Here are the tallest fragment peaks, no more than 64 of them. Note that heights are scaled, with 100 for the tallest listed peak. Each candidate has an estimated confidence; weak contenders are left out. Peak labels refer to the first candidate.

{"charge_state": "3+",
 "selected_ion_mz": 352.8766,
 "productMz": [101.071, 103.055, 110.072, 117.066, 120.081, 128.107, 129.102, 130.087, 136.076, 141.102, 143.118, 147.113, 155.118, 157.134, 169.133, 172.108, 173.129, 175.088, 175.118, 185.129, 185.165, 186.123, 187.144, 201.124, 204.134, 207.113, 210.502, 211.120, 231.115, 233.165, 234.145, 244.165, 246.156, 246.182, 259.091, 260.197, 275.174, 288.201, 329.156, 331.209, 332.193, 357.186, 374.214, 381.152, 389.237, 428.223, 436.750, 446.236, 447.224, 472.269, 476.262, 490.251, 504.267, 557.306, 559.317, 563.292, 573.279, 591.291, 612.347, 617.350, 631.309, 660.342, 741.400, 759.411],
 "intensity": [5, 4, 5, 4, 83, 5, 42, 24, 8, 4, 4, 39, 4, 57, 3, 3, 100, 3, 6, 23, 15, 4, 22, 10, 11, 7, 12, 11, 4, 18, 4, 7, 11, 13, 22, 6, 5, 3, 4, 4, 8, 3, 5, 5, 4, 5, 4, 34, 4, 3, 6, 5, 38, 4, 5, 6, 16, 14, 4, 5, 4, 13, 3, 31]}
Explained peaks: {"y1 +K": 147.113, "y2 +G": 204.134, "y3 +A": 275.174, "y4 +G": 332.193, "y5 +N[Deamidated]": 447.224, "y7 +GR": 660.342, "y8 +V": 759.411, "y9++ +I": 436.750, "y10++ +A": 472.269, "b2 +IA": 185.129, "y1-H2O": 129.102, "y1-NH3": 130.087, "y2-H2O": 186.123, "a2": 157.134, "int GRN[Deamidated]": 329.156, "int VGRN[Deamidated]": 428.223}
Match: IAIVGRN[Deamidated]GAGK (confidence 0.90)
Mods: deamidation on N7; Elemental formula: C45H81N15O14; Calculated monoisotopic mass: 1055.6087 Da; Matched intensity: 32%; Protein match: Putative ATP-binding protein YdiF (ydiF, O05519); Organism: Bacillus subtilis; Precursor neutral mass: 1055.608 Da; Residues whose order the peaks leave open: G5-R6

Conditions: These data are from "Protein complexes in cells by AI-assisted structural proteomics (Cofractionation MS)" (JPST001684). Source organism: Bacillus subtilis subsp. subtilis str. 168. Sample conditions: strain: 168. The digest was prepared with trypsin. Analysis was carried out on Q Exactive.